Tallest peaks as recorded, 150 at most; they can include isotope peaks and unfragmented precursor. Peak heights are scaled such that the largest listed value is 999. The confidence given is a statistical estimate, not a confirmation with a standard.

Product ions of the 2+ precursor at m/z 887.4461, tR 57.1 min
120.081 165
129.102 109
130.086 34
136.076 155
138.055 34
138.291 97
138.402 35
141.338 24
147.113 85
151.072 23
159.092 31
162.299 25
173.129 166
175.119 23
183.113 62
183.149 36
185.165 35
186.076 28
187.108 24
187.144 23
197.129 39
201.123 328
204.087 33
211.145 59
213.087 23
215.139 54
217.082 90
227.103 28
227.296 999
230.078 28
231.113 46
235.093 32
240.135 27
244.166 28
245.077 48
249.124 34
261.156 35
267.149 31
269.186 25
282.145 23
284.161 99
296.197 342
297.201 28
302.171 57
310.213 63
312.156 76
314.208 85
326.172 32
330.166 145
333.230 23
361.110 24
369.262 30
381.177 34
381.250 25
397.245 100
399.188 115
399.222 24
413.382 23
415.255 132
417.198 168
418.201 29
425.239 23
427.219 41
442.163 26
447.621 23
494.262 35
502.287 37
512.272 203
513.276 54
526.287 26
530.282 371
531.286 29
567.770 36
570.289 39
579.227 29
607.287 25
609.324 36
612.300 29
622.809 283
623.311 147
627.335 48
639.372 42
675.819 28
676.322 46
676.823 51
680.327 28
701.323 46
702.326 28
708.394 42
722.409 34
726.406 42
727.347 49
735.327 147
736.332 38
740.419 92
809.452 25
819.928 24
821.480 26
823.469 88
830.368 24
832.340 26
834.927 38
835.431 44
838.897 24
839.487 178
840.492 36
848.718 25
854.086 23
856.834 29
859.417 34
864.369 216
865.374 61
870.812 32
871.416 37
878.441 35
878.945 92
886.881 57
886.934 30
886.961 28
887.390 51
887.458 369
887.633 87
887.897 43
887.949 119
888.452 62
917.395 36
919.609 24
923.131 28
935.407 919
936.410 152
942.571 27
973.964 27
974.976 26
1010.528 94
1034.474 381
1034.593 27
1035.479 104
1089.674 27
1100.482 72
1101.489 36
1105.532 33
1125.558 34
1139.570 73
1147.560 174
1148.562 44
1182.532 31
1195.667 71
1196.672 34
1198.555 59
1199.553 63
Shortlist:
1) LSLTDPLVAERAGTDES (confidence 0.99)
Modified residues: none
Molecular formula: C74H124N20O30
Calculated mass: 1772.8792 Da
Bonds covered: 12 of 16
Protein match: Platelet glycoprotein Ib beta chain (GP1BB, P13224)
Order not fixed by the main ion series: L1-S2, A12-D15
What each peak is:
ion	m/z
a2	173.129
b2-H2O	183.113
int(PL-CO)	183.149
int(LT-CO)	187.144
int(LT-H2O)	197.129
b2	201.123
int(PL)	211.145
int(DP)	213.087
int(LT)	215.139
y2-H2O	217.082
y2	235.093
int(DE)	245.077
int(SLT-H2O)	284.161
b3-H2O	296.197
b3-H2O+i	297.201
int(SLT)	302.171
int(PLV)	310.213
int(LTD-H2O)	312.156
b3	314.208
int(DPL)	326.172
int(LTD)	330.166
int(PLVA)	381.250
b4-H2O	397.245
b4	415.255
int(SLTD)	417.198
int(SLTD)+i	418.201
int(DPLV)	425.239
int(LTDP)	427.219
a5	502.287
b5-H2O	512.272
b5-H2O+i	513.276
b5	530.282
b5+i	531.286
y6	579.227
b6-H2O	609.324
y12^2	622.809
y12^2+i	623.311
b6	627.335
y13^2	680.327
b7-H2O	722.409
y7	735.327
y7+i	736.332
b7	740.419
b8-H2O	821.480
b16^2	834.927
b16^2+i	835.431
b8	839.487
b8+i	840.492
y8	864.369
y8+i	865.374
precursor-H2O^2	878.441
y9-H2O	917.395
y9	935.407
y9+i	936.410
y10	1034.474
y10+i	1035.479
y11	1147.560
y11+i	1148.562
b11	1195.667
b11+i	1196.672

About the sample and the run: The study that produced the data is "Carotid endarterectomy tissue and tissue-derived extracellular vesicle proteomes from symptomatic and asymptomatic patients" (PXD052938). The sample was sourced from Homo sapiens. Enzyme used for proteolysis: trypsin. For these measurements the instrument was Orbitrap Exploris 480 and fragmentation was done by HCD.